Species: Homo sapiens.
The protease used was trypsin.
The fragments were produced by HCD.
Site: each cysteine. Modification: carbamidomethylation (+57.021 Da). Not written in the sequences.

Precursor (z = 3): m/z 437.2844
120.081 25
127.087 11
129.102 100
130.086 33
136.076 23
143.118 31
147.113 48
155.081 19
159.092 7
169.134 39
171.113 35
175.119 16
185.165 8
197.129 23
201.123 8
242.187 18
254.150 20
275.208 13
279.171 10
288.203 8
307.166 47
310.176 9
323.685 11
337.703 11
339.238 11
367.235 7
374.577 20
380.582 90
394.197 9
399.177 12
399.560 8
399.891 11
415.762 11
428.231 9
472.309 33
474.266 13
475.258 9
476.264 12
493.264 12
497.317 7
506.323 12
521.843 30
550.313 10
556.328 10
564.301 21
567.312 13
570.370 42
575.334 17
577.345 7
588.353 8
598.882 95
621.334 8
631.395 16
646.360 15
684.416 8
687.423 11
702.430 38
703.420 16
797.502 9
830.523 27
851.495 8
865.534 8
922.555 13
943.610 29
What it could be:
* LGPVLKAGWLKK (99%)
Modified residues: none; Formula: C64H108N16O13; Precursor error: +2.4 ppm; Intensity explained: 56%; Bond coverage: 10 of 11; Protein: Rho GTPase-activating protein 22 (ARHGAP22, Q7Z5H3); Location: 35-46; Species: Homo sapiens
Fragment ions: 129.10 is y1-H2O | 130.09 is y1-NH3 | 143.12 is a2 | 147.11 is y1 | 159.09 is immonium W | 171.11 is b2 | 254.15 is internal GPV | 275.21 is y2 | 339.24 is a4 | 367.24 is b4 | 380.58 is y10+++ | 415.76 is y7++ | 428.23 is internal AGWL | 472.31 is y8++ | 521.84 is y9++ | 570.37 is y10++ | 598.88 is y11++ | 631.40 is y5 | 702.43 is y6 | 830.52 is y7 | 922.56 is b9 | 943.61 is y8